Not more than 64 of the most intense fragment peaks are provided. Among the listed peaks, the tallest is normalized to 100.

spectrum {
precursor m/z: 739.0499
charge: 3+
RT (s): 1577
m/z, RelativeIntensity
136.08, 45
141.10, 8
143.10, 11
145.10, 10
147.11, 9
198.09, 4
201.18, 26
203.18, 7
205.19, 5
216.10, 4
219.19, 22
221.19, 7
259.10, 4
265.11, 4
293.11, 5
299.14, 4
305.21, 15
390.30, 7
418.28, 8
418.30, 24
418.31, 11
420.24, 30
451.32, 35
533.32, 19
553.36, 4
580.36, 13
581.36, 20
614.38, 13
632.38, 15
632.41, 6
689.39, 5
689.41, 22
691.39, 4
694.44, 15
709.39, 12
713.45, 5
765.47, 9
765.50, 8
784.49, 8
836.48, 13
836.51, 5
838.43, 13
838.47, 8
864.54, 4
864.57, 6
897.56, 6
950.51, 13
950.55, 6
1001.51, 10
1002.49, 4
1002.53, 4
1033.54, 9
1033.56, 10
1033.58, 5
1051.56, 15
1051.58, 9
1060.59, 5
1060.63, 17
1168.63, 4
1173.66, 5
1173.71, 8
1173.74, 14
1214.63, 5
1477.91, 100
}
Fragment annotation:
| m/z | ion |
|---|---|
| 136.08 | immonium Y |
| 451.32 | y1 |
| 420.24 | b1 |
| 689.41 | b4 |
| 533.32 | b2 |
| 632.38 | b3 |
| 305.21 | tag ion |
| 580.36 | y2 |
| 838.43 | y4 |
| 950.51 | b6 |
| 614.38 | b3-H2O |
| 836.48 | b5 |
| 709.39 | y3 |
| 1001.51 | y5 |
| 1033.56 | b7-H2O |
| 1051.58 | b7 |
| 1214.63 | b8 |
| 691.39 | y3-H2O |
Putative peptide: [iTRAQ8plex]-DIVGFNTYYEEEK[iTRAQ8plex] [99%]
Molecular formula: C87[13C]14H151N21[15N]2O32
Precursor error: -1.2 ppm
Intensity explained: 38%
Backbone bonds with an ion: 12 of 12
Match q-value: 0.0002
Protein match: Uncharacterized protein (Ahy_A04g017068, A0A445D9V5)
Position in protein: 357-369
Neutral mass: 2214.128 Da
Stretches of unproven order: none
Likely interfering peptide: [iTRAQ8plex]-IYLAVYK[iTRAQ8plex], charge 2, m/z 739.46; its peaks: b2 581.36, b3 694.44, y3 713.45, y4 784.49, y6 1060.63

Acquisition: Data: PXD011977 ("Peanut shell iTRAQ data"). The sample originates from Arachis hypogaea. The sample: run type: fraction series; material: shell; extract: high-pH reversed-phase peptide fraction; itraq channels: mixed treatment conditions. Protein digestion was performed with trypsin. The instrument used was TripleTOF 5600.